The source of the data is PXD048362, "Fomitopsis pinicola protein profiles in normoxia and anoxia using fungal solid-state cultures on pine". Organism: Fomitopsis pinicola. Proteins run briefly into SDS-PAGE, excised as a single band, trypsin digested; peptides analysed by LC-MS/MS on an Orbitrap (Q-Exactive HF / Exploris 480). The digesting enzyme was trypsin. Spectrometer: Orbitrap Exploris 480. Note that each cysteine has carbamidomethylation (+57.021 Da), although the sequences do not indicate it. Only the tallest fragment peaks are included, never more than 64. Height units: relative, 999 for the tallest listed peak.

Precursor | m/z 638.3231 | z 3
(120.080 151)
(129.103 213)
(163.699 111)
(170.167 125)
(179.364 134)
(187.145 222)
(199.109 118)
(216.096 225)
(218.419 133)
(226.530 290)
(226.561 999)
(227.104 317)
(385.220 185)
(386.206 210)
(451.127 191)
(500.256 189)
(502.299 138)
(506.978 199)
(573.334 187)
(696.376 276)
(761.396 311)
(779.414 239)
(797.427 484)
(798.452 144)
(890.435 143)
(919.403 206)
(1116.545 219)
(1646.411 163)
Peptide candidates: {"TNQRPVTPEEGMAVQQK": 0.99}
Mods: none
Elemental formula: C79H133N25O28S
Calculated monoisotopic mass: 1911.9473 Da
Error: +0.1 ppm
Matched intensity: 53%
Peaks accounted for: [(129.103, "y(1)-H2O"), (199.109, "int. TP"), (216.096, "b(2)"), (227.104, "int. PE"), (385.220, "y(3)-H2O"), (386.206, "y(3)-NH3"), (500.256, "b(4)"), (502.299, "y(4)"), (573.334, "y(5)"), (696.376, "b(6)"), (761.396, "y(7)"), (779.414, "b(7)-H2O"), (797.427, "b(7)"), (890.435, "y(8)"), (1116.545, "y(10)")]